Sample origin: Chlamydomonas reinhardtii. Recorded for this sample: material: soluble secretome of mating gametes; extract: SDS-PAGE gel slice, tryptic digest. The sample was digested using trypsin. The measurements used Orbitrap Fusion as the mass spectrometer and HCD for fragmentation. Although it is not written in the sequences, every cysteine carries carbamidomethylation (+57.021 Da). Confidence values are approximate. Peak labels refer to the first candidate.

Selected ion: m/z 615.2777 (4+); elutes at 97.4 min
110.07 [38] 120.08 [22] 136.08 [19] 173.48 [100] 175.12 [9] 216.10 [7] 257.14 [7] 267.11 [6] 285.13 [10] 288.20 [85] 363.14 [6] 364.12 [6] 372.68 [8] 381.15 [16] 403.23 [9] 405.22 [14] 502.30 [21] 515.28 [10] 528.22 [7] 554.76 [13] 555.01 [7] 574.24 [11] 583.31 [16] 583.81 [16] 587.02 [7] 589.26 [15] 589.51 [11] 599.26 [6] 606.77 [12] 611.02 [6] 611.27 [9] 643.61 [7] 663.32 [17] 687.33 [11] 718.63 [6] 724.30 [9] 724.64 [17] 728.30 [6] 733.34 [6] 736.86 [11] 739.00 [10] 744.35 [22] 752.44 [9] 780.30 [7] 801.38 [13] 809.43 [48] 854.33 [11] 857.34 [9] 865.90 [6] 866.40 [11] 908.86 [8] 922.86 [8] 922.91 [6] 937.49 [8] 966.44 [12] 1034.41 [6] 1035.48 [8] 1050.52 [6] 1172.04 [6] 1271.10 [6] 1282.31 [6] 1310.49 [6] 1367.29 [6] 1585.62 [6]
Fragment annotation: y1 +R (175.12), y2 +L (288.20), y3 +D (403.23), y4 +V (502.30), y6 +HL (752.44), y9++ +HEF (583.31), y10++ +C (663.32), y11++ +F (736.86), y12++ +E (801.38), y13++ +E (865.90), y17+++ (739.00), b3 +NEH (381.15), b4 +F (528.22), b5 +A (599.26), b6 +E (728.30), b7 +E (857.34), b12++ (780.30), b17+++ (724.30), b3-H2O (363.14), b3-NH3 (364.12), a2 (216.10), precursor-NH3++++ (611.02), int(HF-CO) (257.14), int(EH) (267.11), int(HF) (285.13), immonium H (110.07), immonium F (120.08), y9++ M+1 (583.81), precursor-NH3++++ M+1 (611.27), b17+++ M+1 (724.64), y13++ M+1 (866.40)
Candidates, best first:
#1 NEHFAEEEFCHEFHLVDLR 0.99
Mods: only the fixed ones
Molecular formula: C109H152N30O34S
Precursor mass error: +0.4 ppm
Share of listed intensity explained: 49%
Backbone bonds with an ion: 15 of 18
Protein match: NAD-dependent epimerase/dehydratase domain-containing protein (CHLRE_01g019250v5, A8HPS2)
Position in protein: 64-82
Species: Chlamydomonas reinhardtii
Stretches of unproven order: N1-E2, H11-E12, H14-L15
Apparently also in the isolation window: HSAFMIGYQPQFYVR [z=3] - b5 (574.24), b6 (687.33), b7 (744.35), y6 (809.43), y7 (937.49), b9 (1035.48)